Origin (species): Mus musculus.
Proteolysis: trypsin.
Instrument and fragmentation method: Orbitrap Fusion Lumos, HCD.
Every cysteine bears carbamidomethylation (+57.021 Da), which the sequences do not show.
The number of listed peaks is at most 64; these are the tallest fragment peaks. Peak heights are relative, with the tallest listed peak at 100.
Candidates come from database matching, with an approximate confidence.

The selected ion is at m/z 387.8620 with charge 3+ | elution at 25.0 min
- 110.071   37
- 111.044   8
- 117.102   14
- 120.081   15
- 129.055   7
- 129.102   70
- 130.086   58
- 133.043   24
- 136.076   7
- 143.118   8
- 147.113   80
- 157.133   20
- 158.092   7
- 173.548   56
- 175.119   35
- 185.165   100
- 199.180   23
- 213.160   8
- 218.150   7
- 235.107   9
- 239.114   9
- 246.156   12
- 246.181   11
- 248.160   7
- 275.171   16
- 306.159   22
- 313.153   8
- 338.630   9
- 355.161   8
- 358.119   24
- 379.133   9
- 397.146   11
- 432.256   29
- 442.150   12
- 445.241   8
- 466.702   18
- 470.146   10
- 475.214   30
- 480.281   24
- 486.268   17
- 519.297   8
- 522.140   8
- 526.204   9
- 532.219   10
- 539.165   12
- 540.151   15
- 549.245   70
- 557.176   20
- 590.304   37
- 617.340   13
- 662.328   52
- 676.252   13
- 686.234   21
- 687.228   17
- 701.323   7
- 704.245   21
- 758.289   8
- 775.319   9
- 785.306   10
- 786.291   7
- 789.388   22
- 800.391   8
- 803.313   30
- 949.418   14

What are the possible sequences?
1) LVCGDHSFVK 0.99

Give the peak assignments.
immonium H at 110.071 | immonium F at 120.081 | y1-18 at 129.102 | y1-17 at 130.086 | immonium C(cam) at 133.043 | y1 at 147.113 | a2 at 185.165 | b2 at 213.160 | y2 at 246.181 | internal-GDHS at 397.146 | y8-17^2+ at 466.702 | internal-CGDH at 470.146 | y8^2+ at 475.214 | y4 at 480.281 | y5 at 617.340 | y7 at 789.388 | y8 at 949.418

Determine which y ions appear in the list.
y1, y2, y4, y5, y7 and y8.